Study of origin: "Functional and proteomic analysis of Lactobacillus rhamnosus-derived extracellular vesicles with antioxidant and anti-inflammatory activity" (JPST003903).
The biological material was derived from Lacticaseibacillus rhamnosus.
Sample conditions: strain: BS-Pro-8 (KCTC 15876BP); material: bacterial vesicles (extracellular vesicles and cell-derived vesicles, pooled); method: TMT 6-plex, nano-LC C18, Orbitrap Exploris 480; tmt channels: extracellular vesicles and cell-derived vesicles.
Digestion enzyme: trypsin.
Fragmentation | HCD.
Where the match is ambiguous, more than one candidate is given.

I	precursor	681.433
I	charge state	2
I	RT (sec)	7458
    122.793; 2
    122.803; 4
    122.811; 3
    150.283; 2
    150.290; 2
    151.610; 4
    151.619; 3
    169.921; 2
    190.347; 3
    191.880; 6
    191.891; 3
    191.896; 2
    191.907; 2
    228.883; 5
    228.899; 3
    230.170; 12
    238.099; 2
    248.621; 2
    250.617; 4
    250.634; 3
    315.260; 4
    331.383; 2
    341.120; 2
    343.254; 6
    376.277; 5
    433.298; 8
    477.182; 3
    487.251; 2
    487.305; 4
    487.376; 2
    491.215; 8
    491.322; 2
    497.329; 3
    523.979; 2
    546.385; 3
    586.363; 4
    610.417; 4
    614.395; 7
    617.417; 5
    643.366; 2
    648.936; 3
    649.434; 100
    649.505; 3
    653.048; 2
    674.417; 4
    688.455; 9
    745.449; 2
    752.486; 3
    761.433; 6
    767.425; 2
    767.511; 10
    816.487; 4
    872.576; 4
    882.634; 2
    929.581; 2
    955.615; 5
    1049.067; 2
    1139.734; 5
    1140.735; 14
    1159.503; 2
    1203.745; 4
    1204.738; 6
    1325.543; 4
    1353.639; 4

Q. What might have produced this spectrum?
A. (+229.16)-LM(+15.99)ALAALGK(+229.16), 99%

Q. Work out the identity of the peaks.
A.
m/z 376.277: y1
m/z 433.298: y2
m/z 546.385: y3
m/z 617.417: y4
m/z 688.455: y5
m/z 872.576: y7
m/z 343.254: b1
m/z 674.417: b4
m/z 745.449: b5
m/z 816.487: b6
m/z 929.581: b7
m/z 955.615: y8-CH4SO
m/z 497.329: b3-CH4SO
m/z 610.417: b4-CH4SO
m/z 752.486: b6-CH4SO
m/z 315.260: a1
m/z 649.434: precursor-CH4SO++
m/z 230.170: tag ion